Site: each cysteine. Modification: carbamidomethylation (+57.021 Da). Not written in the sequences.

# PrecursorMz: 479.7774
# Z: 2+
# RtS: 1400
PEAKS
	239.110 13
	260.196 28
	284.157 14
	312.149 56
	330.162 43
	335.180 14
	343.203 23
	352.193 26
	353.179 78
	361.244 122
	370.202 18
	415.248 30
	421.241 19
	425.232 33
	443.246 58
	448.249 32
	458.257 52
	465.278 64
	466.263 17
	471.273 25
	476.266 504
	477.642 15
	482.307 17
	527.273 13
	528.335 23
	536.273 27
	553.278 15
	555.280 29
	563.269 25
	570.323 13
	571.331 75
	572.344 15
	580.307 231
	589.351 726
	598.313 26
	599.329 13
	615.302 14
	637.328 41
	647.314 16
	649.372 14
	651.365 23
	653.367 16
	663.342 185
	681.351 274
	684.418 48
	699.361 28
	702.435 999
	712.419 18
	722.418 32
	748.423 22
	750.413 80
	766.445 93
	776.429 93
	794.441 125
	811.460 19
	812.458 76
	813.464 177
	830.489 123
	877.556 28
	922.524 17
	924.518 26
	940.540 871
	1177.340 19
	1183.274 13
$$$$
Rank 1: QQLLDTLK
Confidence in the match: very high
Modifications: none
Monoisotopic mass: 957.5495 Da
Share of listed intensity explained: 66%
Backbone bonds with an ion: 7 of 7
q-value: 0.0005
Taxon: Periconia digitata
Measured neutral mass: 957.540 Da
Peak identities: 239.110: b2-18, 260.196: y2, 330.162: int. LDT, 343.203: y6-17^2, 352.193: b3-18, 353.179: b3-17, 361.244: y3, 370.202: b3, 443.246: int. LLDT, 458.257: y4-18, 465.278: b4-18, 466.263: b4-17, 471.273: precursor-17^2, 476.266: y4, 570.323: a5, 571.331: y5-18, 580.307: b5-18, 589.351: y5, 598.313: b5, 681.351: b6-18, 684.418: y6-18, 699.361: b6, 702.435: y6, 794.441: b7-18, 812.458: b7, 813.464: y7-17, 830.489: y7

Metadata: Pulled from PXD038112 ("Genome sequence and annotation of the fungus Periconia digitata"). The sample derives from Periconia digitata. Recorded for this sample: strain: Y3 (CNCM I-4278); material: mycelium. Protease for the digest: trypsin. Data were collected on timsTOF Pro.